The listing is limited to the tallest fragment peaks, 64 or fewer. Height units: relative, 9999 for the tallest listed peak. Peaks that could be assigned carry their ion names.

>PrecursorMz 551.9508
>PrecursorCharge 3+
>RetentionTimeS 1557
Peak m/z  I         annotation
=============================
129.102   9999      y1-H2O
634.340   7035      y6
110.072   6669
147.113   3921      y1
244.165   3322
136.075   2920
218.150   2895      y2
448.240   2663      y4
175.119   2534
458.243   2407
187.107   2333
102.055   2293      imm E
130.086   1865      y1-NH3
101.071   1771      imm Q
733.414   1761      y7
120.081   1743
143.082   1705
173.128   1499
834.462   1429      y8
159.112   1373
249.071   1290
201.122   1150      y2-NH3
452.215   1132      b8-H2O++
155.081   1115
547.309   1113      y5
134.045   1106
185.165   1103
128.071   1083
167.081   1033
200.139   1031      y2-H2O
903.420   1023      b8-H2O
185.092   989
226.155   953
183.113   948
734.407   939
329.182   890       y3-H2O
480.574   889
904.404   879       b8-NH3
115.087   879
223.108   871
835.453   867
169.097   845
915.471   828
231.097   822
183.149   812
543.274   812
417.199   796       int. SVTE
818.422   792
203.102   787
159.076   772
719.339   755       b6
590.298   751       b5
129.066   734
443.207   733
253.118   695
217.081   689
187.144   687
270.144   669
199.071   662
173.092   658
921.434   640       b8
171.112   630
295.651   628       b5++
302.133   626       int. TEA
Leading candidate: KVSQM(ox)ETTVSVTEAK 99%
Mods: oxidation on M5
Error: +0.9 ppm
Matched intensity: 47%
Cleavages seen: 9 of 14
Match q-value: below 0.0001
Order not shown by the fragments: K1-M5, T12-E13

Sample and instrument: Sample origin: Drosophila melanogaster. Peptides were produced with trypsin as the protease. Peptides were fragmented with HCD and the spectra were recorded on Q Exactive.